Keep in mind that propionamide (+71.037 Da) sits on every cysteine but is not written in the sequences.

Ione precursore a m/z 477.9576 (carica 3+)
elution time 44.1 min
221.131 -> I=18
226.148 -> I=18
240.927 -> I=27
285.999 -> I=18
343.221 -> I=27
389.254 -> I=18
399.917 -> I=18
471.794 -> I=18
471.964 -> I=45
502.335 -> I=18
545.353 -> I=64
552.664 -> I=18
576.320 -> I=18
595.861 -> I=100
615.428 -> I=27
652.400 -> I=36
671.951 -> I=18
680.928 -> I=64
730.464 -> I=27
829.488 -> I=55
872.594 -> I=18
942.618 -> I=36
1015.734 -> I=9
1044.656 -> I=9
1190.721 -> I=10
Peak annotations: y3 389.254, y4 502.335, y5 615.428, y8^2 471.794, y10 1190.721, y10^2 595.861, y11^2 652.400
Plausible peptides:
1. AGLTFLVDLIKNK [0.99]
PTMs: none
Chemical formula: C67H114N16O18
Precursor error: +0.9 ppm
Explained intensity: 31%
Backbone bonds with an ion: 6 of 12
Species: Escherichia coli
Observed mass: 1430.851 Da
Order not fixed by the main ion series: A1-G2, T4-F5, L6-D8, K11-K13

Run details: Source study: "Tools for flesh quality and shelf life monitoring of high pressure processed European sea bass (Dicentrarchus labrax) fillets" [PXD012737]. Sample source (organism): Dicentrarchus labrax. Recorded for this sample: run type: pooled QC. Enzyme used for proteolysis: trypsin. Acquired on TripleTOF 5600.